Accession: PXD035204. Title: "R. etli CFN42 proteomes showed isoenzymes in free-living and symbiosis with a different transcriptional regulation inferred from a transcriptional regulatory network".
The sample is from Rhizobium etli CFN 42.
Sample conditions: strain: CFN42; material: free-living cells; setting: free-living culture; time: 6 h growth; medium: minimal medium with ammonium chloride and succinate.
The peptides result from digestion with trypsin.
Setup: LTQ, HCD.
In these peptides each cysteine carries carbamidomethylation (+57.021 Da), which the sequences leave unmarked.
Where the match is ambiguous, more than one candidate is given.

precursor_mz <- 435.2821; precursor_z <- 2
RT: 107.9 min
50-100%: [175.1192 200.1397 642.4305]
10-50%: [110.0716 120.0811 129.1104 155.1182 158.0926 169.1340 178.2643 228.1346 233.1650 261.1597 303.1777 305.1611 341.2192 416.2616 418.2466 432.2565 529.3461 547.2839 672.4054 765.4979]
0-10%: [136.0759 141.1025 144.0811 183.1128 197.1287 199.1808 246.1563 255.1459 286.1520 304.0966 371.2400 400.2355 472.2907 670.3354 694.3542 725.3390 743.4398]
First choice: NILLLGAR (prob. 99%)
Calculated monoisotopic mass: 868.5494 Da; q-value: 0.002; From protein: Hypothetical conserved protein (RHE_CH00900, Q2KBS5); Organism: Rhizobium etli; Neutral mass: 868.550 Da; Residues whose order the peaks leave open: N1-I2
Peak labels: 175.1192 is y1; 246.1563 is y2; 303.1777 is y3; 416.2616 is y4; 529.3461 is y5; 642.4305 is y6; 228.1346 is b2; 341.2192 is b3; 158.0926 is y1-NH3; 286.1520 is y3-NH3; 200.1397 is a2